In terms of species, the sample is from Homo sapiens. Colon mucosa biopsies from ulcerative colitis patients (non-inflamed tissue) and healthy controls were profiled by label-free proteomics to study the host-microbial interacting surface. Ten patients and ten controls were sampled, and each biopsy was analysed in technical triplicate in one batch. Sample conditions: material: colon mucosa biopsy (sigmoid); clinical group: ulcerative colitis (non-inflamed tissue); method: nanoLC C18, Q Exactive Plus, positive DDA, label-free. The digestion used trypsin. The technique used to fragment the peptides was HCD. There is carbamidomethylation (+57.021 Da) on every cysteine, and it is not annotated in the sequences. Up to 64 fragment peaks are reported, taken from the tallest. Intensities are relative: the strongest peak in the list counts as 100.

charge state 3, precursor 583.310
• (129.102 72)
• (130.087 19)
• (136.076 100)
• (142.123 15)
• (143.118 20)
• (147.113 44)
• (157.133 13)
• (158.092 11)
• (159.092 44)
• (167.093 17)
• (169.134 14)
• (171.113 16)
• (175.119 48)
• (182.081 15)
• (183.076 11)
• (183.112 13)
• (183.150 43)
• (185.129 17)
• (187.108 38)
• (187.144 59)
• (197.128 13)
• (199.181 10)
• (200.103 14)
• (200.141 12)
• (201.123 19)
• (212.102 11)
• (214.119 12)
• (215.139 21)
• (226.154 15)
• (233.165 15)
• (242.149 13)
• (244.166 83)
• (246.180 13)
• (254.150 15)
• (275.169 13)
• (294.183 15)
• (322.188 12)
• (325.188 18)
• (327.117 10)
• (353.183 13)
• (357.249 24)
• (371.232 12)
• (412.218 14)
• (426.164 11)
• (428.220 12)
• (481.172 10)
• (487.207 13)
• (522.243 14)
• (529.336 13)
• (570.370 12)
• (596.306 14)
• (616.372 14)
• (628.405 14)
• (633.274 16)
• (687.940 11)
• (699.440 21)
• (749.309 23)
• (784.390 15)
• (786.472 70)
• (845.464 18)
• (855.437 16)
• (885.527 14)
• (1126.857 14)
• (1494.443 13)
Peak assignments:
m/z 147.11: y1 +K
m/z 244.17: y2 +P
m/z 357.25: y3 +L
m/z 529.34: y5 +AT
m/z 628.41: y6 +V
m/z 699.44: y7 +A
m/z 786.47: y8 +S
m/z 200.10: b2 +AQ
m/z 749.31: b7
m/z 129.10: y1-H2O
m/z 130.09: y1-NH3
m/z 226.15: y2-H2O
m/z 183.08: b2-NH3
m/z 242.15: int AVA
m/z 371.23: int ALVS
m/z 136.08: imm(Y)
Leading candidate: AQAEDYALVSAVATLPK isolated at M+1
How sure: 90%
Modifications: none | Theoretical neutral mass: 1745.9200 Da | Share of listed intensity explained: 40% | Protein match: Methionine--tRNA ligase, mitochondrial (MARS2, Q96GW9) | Position in protein: 442-458 | Organism: Homo sapiens | Observed mass: 1746.908 Da (M+1 peak) | Order not fixed by the main ion series: A1-Q2, A3-A7, L8-V9, A13-T14